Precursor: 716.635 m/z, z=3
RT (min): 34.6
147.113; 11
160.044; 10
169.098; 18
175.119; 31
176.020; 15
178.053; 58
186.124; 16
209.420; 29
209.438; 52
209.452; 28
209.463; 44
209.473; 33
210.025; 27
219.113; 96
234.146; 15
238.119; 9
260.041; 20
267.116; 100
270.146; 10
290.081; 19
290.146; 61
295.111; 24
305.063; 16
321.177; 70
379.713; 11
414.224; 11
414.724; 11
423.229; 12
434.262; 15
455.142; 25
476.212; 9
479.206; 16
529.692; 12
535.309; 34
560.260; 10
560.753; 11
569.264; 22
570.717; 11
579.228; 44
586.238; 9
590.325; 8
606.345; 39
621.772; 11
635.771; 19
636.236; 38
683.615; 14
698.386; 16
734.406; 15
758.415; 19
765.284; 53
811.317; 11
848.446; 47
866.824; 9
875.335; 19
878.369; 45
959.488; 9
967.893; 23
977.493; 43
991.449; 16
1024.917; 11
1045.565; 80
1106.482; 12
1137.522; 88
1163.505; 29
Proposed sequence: VNK[Carbamidomethyl]EC[Carbamidomethyl]C[Carbamidomethyl]HGDLLEC[Carbamidomethyl]ADDR, probability 75%; else VNKEC[Carbamidomethyl]C[Carbamidomethyl]H[Carbamidomethyl]GDLLEC[Carbamidomethyl]ADDR, probability 5%
The fragments leave the site open.
Protein: Albumin (Alb, P07724)
Precursor neutral mass: 2146.883 Da
Explained peaks for the leading candidate:
| m/z | ion |
|---|---|
| 290.146 | y_2 |
| 765.284 | y_6 |
| 878.369 | y_7 |
| 579.228 | b_9^2 |
| 636.236 | y_5 |
| 175.119 | y_1 |
| 1163.505 | y_10 |
| 967.893 | y_15^2 |
| 875.335 | y_14^2 |
| 635.771 | b_10^2 |
| 991.449 | y_8 |
| 186.124 | a_2 |
| 683.615 | y_16^3 |
| 1106.482 | y_9 |
| 570.717 | b_9-NH3^2 |
| 1024.917 | y_16^2 |
| 476.212 | y_4 |
| 866.824 | y_14-NH3^2 |

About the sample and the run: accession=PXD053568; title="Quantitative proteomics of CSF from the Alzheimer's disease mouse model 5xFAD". Organism: Mus musculus. 5 µL CSF digested with LysC/trypsin in ammonium bicarbonate with deoxycholate, reduced and alkylated, STAGE-tip C18 desalting; EASY-nLC 1000, 120 min gradient, Q Exactive HF, DDA and DIA; label-free quantification. Conditions of this sample: material: cerebrospinal fluid. Proteolysis: trypsin. Acquisition details: instrument Q Exactive HF, fragmentation HCD.